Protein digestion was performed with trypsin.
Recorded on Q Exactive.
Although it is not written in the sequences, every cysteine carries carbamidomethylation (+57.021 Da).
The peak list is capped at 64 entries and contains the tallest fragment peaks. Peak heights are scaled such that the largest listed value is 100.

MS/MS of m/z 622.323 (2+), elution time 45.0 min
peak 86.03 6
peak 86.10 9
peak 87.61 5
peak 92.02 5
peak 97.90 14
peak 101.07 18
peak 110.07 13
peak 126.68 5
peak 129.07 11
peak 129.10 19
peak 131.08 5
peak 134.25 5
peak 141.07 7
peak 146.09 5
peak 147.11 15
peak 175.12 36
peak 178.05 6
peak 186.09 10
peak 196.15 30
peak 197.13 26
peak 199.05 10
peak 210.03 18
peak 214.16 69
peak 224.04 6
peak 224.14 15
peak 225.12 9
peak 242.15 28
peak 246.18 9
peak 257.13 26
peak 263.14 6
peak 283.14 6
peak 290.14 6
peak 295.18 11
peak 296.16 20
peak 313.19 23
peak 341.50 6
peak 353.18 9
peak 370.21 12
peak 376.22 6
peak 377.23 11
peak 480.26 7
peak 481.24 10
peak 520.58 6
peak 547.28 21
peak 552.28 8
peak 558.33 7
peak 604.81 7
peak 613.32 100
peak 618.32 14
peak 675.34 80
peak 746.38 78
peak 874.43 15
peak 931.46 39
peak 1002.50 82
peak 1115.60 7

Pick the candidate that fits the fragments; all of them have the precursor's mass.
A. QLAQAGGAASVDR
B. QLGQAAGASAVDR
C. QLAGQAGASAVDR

QLAGQAGASAVDR, option C. Matches among the b and y ions: 10 for A, 9 for B and 13 for C.

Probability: 99%
Labelled peaks:
175.12,y1
290.14,y2
547.28,y5
618.32,y6
675.34,y7
746.38,y8
874.43,y9
931.46,y10
1002.50,y11
1115.60,y12
242.15,b2
313.19,b3
370.21,b4
224.14,b2-H2O
225.12,b2-NH3
295.18,b3-H2O
296.16,b3-NH3
353.18,b4-NH3
480.26,b5-H2O
481.24,b5-NH3
552.28,b6-NH3
101.07,a1
214.16,a2
613.32,parent-H2O^2
129.07,int. AG
186.09,int. GQ
257.13,int. AGQ
86.10,immonium L/I